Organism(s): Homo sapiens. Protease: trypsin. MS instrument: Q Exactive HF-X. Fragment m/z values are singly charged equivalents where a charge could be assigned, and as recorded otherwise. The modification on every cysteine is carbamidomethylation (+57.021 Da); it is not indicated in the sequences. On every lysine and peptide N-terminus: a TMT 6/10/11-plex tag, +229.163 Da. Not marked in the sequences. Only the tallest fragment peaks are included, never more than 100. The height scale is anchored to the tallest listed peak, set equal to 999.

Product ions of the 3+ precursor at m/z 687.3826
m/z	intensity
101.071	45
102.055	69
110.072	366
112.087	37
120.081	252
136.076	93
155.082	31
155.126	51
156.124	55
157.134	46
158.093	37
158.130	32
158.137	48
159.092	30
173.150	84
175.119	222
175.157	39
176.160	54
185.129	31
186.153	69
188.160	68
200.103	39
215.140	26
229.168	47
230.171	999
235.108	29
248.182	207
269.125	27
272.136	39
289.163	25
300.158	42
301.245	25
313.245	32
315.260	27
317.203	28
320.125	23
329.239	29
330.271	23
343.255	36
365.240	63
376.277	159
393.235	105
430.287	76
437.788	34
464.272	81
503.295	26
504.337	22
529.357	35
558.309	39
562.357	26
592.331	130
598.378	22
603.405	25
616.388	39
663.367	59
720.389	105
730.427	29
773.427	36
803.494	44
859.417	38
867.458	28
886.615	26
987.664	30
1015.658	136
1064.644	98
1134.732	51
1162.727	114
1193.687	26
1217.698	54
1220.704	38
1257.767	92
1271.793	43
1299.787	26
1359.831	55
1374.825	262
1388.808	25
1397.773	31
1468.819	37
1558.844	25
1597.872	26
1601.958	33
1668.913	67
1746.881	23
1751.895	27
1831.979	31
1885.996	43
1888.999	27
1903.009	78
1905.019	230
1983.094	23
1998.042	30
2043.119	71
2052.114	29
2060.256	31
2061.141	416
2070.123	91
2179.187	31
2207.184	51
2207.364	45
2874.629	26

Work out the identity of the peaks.
175.12  y1
289.16  y2
503.30  y4
1064.64  y7
1193.69  y8
1397.77  y10
1468.82  y11
393.24  b1
464.27  b2
592.33  b3
663.37  b4
720.39  b5
867.46  b6
158.09  y1-NH3
272.14  y2-NH3
365.24  a1
562.36  int. GFK
101.07  immonium Q
102.06  immonium E
112.09  immonium R-NH3
120.08  immonium F
136.08  immonium Y
230.17  cleaved tag

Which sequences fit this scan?
- YAQAGFEGFKTLNR [0.99]

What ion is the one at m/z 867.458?
The identity of the m/z 867.458 peak is b6: the first 6 residues (YAQAGF), charge 1+.

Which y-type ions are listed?
y1, y2, y4, y7, y8, y10 and y11.

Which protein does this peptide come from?
U5 small nuclear ribonucleoprotein 200 kDa helicase (SNRNP200, O75643), residues 470 to 483.

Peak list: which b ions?
b1, b2, b3, b4, b5 and b6.